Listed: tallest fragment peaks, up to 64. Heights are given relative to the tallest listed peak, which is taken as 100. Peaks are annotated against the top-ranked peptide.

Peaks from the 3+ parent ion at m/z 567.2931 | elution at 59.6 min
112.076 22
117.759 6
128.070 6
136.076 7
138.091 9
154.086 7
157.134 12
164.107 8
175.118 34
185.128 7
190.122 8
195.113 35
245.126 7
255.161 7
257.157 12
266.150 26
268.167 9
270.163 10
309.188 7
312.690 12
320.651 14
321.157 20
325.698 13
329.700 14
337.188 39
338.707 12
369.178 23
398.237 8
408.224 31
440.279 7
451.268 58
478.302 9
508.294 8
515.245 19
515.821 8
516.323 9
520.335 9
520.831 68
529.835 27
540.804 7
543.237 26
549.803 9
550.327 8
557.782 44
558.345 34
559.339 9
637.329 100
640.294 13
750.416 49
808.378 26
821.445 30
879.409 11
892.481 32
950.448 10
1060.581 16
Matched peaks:
* 175.118 = y1
* 451.268 = y3
* 637.329 = y5
* 750.416 = y6
* 821.445 = y7
* 892.481 = y8
* 1060.581 = y10
* 543.237 = b6
* 640.294 = b7
* 808.378 = b9
* 879.409 = b10
* 950.448 = b11
* 321.157 = y2-17
* 515.245 = a6
* 157.134 = internal AL-28
* 185.128 = internal AL
* 195.113 = internal PP
* 266.150 = internal APP
* 337.188 = internal APPA
* 408.224 = internal PPAAA
* 136.076 = immonium Y
Peptide call: IGDEGAPPAAALADIYR
Chance of being right: 0.99
Modified residues: none; Calculated mass: 1698.8577 Da; Precursor error: -0.1 ppm; Intensity explained: 56%; Bonds covered: 8 of 16; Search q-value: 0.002; Protein: SnoaL-like domain-containing protein (AFUA_4G09280, Q4WPH5); Protein positions: 124-140; Measured neutral mass: 1698.857 Da; Order not fixed by the main ion series: I1-A6, P8-A9, A13-D14, I15-Y16

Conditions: The protease used was trypsin. Which instrument? Q Exactive.